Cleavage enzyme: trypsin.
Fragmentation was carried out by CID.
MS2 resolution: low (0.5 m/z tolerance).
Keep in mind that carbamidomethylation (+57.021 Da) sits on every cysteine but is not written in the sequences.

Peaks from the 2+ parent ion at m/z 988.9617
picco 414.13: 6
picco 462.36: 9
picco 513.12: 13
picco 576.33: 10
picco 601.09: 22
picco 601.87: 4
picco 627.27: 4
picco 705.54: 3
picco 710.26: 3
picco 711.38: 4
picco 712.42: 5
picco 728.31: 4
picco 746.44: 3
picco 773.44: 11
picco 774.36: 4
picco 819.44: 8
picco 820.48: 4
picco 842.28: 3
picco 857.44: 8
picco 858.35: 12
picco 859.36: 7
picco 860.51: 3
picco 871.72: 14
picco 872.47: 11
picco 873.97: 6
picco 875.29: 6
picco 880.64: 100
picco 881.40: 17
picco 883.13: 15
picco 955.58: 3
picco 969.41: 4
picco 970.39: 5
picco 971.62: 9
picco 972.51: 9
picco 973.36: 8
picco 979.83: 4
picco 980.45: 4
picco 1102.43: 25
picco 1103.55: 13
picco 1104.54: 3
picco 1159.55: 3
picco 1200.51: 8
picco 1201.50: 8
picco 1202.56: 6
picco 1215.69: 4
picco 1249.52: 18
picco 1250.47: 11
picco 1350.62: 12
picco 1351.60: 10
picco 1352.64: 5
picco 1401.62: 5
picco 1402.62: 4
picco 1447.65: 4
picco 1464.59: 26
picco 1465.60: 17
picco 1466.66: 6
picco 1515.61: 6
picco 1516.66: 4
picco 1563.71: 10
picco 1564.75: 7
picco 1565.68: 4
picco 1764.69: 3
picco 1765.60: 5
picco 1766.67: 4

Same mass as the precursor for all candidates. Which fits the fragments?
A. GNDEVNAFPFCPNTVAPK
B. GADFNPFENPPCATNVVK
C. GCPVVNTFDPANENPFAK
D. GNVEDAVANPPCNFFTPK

Choice C (GCPVVNTFDPANENPFAK). b and y ion matches: 2 for A, 1 for B, 17 for C and 0 for D.

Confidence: very high
What each peak is: 414.13: b4+, 462.36: y4+, 513.12: b5+, 576.33: y5+, 627.27: b6+, 705.54: y6+, 710.26: b7-H2O+, 711.38: b7-NH3+, 728.31: b7+, 773.44: y14-H2O++, 819.44: y7+, 820.48: y7+ isotope, 857.44: b8-H2O+, 858.35: b8-NH3+, 859.36: b8-NH3+ isotope, 872.47: y8-H2O+, 875.29: b8+, 880.64: y16++, 969.41: y9-H2O+, 970.39: y9-NH3+, 972.51: b9-H2O+, 979.83: parent-H2O++, 1102.43: y10+, 1103.55: y10+ isotope, 1249.52: y11+, 1250.47: y11+ isotope, 1350.62: y12+, 1351.60: y12+ isotope, 1401.62: b13+, 1402.62: b13+ isotope, 1447.65: y13-NH3+, 1464.59: y13+, 1465.60: y13+ isotope, 1515.61: b14+, 1516.66: b14+ isotope, 1563.71: y14+, 1564.75: y14+ isotope